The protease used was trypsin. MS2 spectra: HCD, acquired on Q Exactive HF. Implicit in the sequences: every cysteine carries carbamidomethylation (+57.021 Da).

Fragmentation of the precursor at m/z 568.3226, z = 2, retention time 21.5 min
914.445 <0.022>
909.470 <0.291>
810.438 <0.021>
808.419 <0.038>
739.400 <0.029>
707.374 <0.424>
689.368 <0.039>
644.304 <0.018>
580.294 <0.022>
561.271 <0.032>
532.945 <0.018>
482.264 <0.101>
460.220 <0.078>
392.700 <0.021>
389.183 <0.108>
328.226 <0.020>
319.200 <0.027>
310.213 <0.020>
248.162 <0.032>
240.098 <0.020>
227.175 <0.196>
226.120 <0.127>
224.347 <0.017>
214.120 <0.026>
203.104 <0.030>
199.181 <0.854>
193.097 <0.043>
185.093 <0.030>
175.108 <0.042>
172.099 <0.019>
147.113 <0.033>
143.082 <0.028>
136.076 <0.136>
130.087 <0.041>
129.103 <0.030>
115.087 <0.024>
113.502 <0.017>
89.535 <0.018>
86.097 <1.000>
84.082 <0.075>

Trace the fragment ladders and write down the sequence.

The precursor's neutral mass is 1134.631 Da, given m/z 568.3226 and charge 2+.

y series, C-terminal end first, starting from the mass of water plus a proton (19.018):
y1 147.113: +128.095 = K
y2 248.162: +101.049 = T
y3 319.200: +71.038 = A
y4 482.264: +163.064 = Y
y6 707.374: +225.110 = a gap that fits P + Q (order open)
y7 808.419: +101.045 = T
y8 909.470: +101.051 = T
Delta mass, final y ion to intact peptide (MH+): 226.17 = possibly L/I + L/I

b-ion series, N-terminus onward, starting at 1.007 (a proton):
b2 227.175: +226.168 = possibly L/I + L/I
b3 328.226: +101.051 = T

These singly charged ions give only part of the sequence: [226.168 Da]TT[225.110 Da]YATK.

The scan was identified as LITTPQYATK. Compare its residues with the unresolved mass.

Gap 226.168 -> LI (226.168)
Gap 225.110 -> PQ (225.111)
Its calculated mass is 1134.628 Da, and the precursor gives 1134.631.

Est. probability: 99%
Annotated peaks: 84.082: K-NH3 immonium; 86.097: L/I immonium; 129.103: y1-H2O; 130.087: y1-NH3; 136.076: Y immonium; 147.113: y1; 175.108: internal TT-CO; 185.093: internal TT-H2O; 199.181: a2; 203.104: internal TT; 226.120: internal PQ; 227.175: b2; 248.162: y2; 310.213: b3-H2O; 319.200: y3; 328.226: b3; 389.183: internal PQY; 460.220: internal PQYA; 482.264: y4; 561.271: internal PQYAT; 689.368: y6-H2O; 707.374: y6; 808.419: y7; 909.470: y8